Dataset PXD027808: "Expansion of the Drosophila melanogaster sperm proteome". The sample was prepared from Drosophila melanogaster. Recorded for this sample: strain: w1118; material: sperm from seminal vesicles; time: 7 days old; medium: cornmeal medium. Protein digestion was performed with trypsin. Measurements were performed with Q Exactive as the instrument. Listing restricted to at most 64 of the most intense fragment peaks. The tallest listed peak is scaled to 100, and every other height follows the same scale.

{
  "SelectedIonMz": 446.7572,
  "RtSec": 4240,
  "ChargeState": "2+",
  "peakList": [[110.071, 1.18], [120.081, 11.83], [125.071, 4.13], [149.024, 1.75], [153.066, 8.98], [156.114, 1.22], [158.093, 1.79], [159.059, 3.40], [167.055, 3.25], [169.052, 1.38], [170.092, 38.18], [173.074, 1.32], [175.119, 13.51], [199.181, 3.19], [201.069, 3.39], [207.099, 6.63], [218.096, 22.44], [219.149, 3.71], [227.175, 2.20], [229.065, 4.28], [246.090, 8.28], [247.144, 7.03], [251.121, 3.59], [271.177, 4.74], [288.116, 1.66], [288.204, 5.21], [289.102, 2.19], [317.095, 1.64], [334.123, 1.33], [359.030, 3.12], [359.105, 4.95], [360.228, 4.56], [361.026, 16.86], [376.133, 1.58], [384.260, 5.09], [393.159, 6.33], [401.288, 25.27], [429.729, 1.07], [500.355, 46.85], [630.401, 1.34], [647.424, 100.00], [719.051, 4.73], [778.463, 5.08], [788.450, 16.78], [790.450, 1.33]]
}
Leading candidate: NMFVLIR
Confidence: 0.99
PTMs: none
Molecular formula: C41H69N11O9S
Theoretical neutral mass: 891.5000 Da
Bond coverage: 6 of 6
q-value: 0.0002
From protein: Dynein heavy chain at 16F (Dhc16F, Q9VWZ3)
Residues: 544-550
Protein's organism: Drosophila melanogaster
Annotated peaks:
y5: 647.42
y4: 500.36
y3: 401.29
a2: 218.10
y1: 175.12
imm. F: 120.08
b2: 246.09
int FV: 247.14
b3: 393.16
y2: 288.20
y3-NH3: 384.26
y6: 778.46
y2-NH3: 271.18
int FVL: 360.23
b2-NH3: 229.07
int FV-CO: 219.15
int LI-CO: 199.18
int LI: 227.18
y1-NH3: 158.09
b3-NH3: 376.13
y5-NH3: 630.40